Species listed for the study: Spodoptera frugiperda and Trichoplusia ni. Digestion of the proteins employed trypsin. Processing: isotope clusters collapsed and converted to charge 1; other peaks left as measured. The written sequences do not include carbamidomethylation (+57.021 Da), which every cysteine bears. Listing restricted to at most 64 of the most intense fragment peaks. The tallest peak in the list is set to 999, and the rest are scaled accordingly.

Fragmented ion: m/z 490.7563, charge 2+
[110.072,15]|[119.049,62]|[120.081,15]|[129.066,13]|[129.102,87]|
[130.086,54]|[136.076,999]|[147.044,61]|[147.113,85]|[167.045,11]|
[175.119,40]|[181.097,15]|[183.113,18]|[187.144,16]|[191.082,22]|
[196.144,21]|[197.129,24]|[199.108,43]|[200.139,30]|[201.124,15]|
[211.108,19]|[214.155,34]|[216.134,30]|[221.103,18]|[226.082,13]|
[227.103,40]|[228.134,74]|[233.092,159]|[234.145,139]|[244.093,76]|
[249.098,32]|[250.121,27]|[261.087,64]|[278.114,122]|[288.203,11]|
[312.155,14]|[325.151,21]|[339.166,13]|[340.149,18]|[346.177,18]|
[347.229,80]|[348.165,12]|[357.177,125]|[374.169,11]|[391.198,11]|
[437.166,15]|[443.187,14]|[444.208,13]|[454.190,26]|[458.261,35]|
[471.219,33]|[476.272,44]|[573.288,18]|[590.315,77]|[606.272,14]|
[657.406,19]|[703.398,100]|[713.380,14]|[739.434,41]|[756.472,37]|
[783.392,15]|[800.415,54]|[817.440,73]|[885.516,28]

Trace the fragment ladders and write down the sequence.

A precursor at m/z 490.7563 with charge 2+ means a neutral mass of 979.498 Da.

y-ion ladder, read starting at the C-terminus, from H2O plus a proton (19.018):
y1 147.113: +128.095 = K
y2 234.145: +87.032 = S
y3 347.229: +113.084 = L/I
y4 476.272: +129.043 = E
y5 590.315: +114.043 = N
y6 703.398: +113.083 = L/I
y7 817.440: +114.042 = N
From the final y ion to the full peptide (MH+): 163.07 = Y

b ions read from the N-terminal end; the starting point is a proton (1.007):
b2 278.114: +277.107 = a gap (could be N + Y, in either order)
b3 391.198: +113.084 = L/I

Answer: the peptide is YNLNELSK, with calculated mass 979.497 Da. The ladders do not distinguish L from I.

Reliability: high, 99%
Labelled peaks: 147.113 = y1, 234.145 = y2, 347.229 = y3, 476.272 = y4, 590.315 = y5, 703.398 = y6, 817.440 = y7, 278.114 = b2, 391.198 = b3, 129.102 = y1-18, 130.086 = y1-17, 216.134 = y2-18, 458.261 = y4-18, 573.288 = y5-17, 800.415 = y7-17, 261.087 = b2-17, 374.169 = b3-17, 250.121 = a2, 183.113 = internal-LS-18, 200.139 = internal-NL-28, 201.124 = internal-LS, 226.082 = internal-NE-18, 228.134 = internal-NL, 244.093 = internal-NE, 339.166 = internal-LNE-18, 357.177 = internal-LNE, 444.208 = internal-NELS, 471.219 = internal-NLNE, 136.076 = Imm-Y